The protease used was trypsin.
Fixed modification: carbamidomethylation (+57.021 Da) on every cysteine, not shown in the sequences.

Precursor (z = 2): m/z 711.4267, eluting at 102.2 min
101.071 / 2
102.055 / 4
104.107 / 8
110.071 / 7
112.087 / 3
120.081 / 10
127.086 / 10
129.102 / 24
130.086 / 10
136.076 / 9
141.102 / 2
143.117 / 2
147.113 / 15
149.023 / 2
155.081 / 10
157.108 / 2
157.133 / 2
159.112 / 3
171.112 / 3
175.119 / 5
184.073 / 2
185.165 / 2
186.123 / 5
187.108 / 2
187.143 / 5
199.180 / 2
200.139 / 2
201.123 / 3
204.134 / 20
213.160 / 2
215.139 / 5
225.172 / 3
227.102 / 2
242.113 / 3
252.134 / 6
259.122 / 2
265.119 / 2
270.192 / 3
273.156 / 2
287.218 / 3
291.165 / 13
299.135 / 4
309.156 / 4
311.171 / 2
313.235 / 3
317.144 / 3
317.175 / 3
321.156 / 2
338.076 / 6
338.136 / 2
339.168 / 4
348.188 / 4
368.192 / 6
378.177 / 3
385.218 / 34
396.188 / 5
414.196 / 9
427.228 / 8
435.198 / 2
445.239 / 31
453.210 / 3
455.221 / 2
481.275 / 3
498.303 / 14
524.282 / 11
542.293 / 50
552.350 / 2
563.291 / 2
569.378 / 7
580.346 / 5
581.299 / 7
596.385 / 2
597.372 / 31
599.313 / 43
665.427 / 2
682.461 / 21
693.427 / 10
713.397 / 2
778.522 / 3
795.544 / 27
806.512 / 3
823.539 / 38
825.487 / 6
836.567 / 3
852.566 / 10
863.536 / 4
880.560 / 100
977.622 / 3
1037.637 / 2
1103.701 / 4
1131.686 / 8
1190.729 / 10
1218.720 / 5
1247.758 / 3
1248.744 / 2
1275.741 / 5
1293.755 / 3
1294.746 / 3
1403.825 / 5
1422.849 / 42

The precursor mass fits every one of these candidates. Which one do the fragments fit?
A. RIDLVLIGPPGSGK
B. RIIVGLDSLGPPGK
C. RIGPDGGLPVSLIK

RIDLVLIGPPGSGK, option A. The matched b and y ions number 19 for A, 5 for B and 3 for C.

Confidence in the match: firm
Fragment assignments:
- 112.087: imm(R-NH3)
- 127.086: int GP-CO
- 129.102: y1-H2O
- 130.086: y1-NH3
- 143.117: int IG-CO
- 147.113: y1
- 155.081: int GP
- 171.112: int IG
- 185.165: int LV-CO
- 186.123: y2-H2O
- 187.108: y2-NH3
- 204.134: y2
- 213.160: int LV
- 242.113: int PGS
- 252.134: int GPP
- 270.192: b2
- 273.156: y3-H2O
- 291.165: y3
- 299.135: int PGSG
- 309.156: int GPPG
- 339.168: int PPGS
- 348.188: y4
- 368.192: b3-NH3
- 385.218: b3
- 396.188: int PPGSG
- 427.228: y5-H2O
- 445.239: y5
- 481.275: b4-NH3
- 498.303: b4
- 524.282: y6-H2O
- 542.293: y6
- 569.378: a5
- 580.346: b5-NH3
- 581.299: y7-H2O
- 597.372: b5
- 599.313: y7
- 693.427: b6-NH3
- 795.544: a7
- 806.512: b7-NH3
- 823.539: b7
- 825.487: y9
- 852.566: a8
- 863.536: b8-NH3
- 880.560: b8
- 977.622: b9
- 1037.637: y11
- 1131.686: b11
- 1190.729: a12
- 1218.720: b12
- 1275.741: b13